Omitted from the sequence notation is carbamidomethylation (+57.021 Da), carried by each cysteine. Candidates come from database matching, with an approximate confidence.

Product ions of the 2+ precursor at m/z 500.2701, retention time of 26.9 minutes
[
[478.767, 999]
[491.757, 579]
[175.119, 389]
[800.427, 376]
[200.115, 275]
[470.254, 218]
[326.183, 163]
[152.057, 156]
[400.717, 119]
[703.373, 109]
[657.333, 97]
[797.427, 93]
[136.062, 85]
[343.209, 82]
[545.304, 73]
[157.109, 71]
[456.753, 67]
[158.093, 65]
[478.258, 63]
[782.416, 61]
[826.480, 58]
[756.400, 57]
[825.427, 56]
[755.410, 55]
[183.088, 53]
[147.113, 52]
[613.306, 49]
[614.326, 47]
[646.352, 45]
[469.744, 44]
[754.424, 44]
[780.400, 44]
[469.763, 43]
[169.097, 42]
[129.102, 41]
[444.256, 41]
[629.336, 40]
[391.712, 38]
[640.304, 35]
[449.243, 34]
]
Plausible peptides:
1. [Carbamyl]-RPGTTTPAR, probability 0.99
Elemental formula: C40H70N16O14; Calculated monoisotopic mass: 998.5257 Da; Precursor error: -0.1 ppm; Bond coverage: 7 of 8; Organism: Homo sapiens
Fragment annotation: 157.11 [y1-H2O], 158.09 [y1-NH3], 169.10 [int(PA)], 175.12 [y1], 200.12 [b1], 326.18 [y3-NH3], 343.21 [y3], 391.71 [y8-H2O(2+)], 400.72 [y8(2+)], 444.26 [y4], 491.76 [prec-NH3(2+)], 545.30 [y5], 629.34 [a6], 640.30 [b6-NH3], 646.35 [y6], 657.33 [b6], 703.37 [y7], 782.42 [y8-H2O], 797.43 [a8], 800.43 [y8], 825.43 [b8]

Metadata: The sample originates from Homo sapiens. Sample details: clinical group: histologically normal; time: fetal; material: brain; extract: basic reversed-phase peptide fractionation; method: basic reversed-phase fractionation, LTQ Orbitrap Elite; fraction: 01. Protease: trypsin. How were the ions fragmented? By HCD.